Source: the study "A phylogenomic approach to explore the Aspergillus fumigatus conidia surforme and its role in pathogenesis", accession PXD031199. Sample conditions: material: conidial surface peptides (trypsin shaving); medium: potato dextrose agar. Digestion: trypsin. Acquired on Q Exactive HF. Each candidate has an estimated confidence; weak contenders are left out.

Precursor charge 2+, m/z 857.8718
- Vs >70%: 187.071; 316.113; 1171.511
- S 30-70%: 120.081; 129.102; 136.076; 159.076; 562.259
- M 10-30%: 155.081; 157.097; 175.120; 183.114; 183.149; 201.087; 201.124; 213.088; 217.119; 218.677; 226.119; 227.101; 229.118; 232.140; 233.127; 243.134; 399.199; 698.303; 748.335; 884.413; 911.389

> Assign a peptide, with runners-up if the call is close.
DAEVEPYYWSNEGR
How sure: high
Other contenders: none found

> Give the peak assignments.
136.076,imm. Y
159.076,a2
175.120,y1
187.071,b2
201.087,internal AE
201.124,internal EV-CO
227.101,internal EP
229.118,internal EV
232.140,y2
316.113,b3
562.259,y5
748.335,y6
911.389,y7
1171.511,y9

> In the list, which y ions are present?
y1, y2, y5, y6, y7 and y9.

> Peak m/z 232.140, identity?
m/z 232.140 = y2; the last 2 residues (GR), charge 1+.

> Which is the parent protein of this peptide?
Secreted glycosidase ARB_07629 (CNMCM8927_004305, A0AAN6BJH9, Aspergillus lentulus), residues 447 to 460; the same sequence is also encoded elsewhere (other genes: 2).

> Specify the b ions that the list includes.
b2 and b3.